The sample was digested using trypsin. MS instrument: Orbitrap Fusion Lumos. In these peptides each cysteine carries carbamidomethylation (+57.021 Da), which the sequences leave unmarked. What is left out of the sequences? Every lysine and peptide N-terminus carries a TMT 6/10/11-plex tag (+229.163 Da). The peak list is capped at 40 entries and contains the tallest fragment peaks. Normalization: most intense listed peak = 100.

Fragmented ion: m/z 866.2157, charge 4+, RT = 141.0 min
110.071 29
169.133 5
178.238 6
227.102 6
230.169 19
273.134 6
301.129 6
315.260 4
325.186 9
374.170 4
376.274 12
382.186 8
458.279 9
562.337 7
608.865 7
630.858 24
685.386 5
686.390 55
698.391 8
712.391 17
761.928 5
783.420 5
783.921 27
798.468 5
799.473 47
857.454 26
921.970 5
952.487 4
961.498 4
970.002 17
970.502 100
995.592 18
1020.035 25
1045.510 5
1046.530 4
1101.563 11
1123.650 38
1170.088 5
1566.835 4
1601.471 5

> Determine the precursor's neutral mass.
Taking the proton mass 1.00728 off the m/z and then multiplying by 4 gives 3460.834 Da.

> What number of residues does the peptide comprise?
23 residues in total.

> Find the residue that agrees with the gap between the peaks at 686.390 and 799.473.
The separation is 113.083, consistent with leucine or isoleucine (L/I) at residue mass 113.084.

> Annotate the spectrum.
immonium H: 110.071
internal-PE: 227.102
tag ion: 230.169
internal-HY-CO: 273.134
internal-HY: 301.129
a1: 315.260
internal-PVQ: 325.186
internal-PEF: 374.170
y1: 376.274
b2: 458.279
y3: 562.337
b9^2+: 630.858
b4: 686.390
b10^2+: 712.391
b11^2+: 761.928
y9^2+: 783.921
b5: 799.473
y10^2+: 857.454
y11^2+: 921.970
y12-H2O^2+: 961.498
y12^2+: 970.502
b7: 995.592
y13^2+: 1020.035
y14^2+: 1101.563
b8: 1123.650
y15^2+: 1170.088
y9: 1566.835

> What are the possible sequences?
LDLDIPVQHYVPEFPEKEYEGEK
Probability correct: 0.99

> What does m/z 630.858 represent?
The ion b9^2+ gives the peak at m/z 630.858; it corresponds to the first 9 residues (LDLDIPVQH), charge 2+.

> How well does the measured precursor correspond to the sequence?
The error is -1.1 ppm relative to the theoretical m/z of 866.2166.

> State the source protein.
Beta-lactamase-related domain-containing protein (LACTB, A0ABI7YUG0), residues 185 to 207.

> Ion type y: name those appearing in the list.
y1, y3, y9, y10, y11, y12, y13, y14 and y15.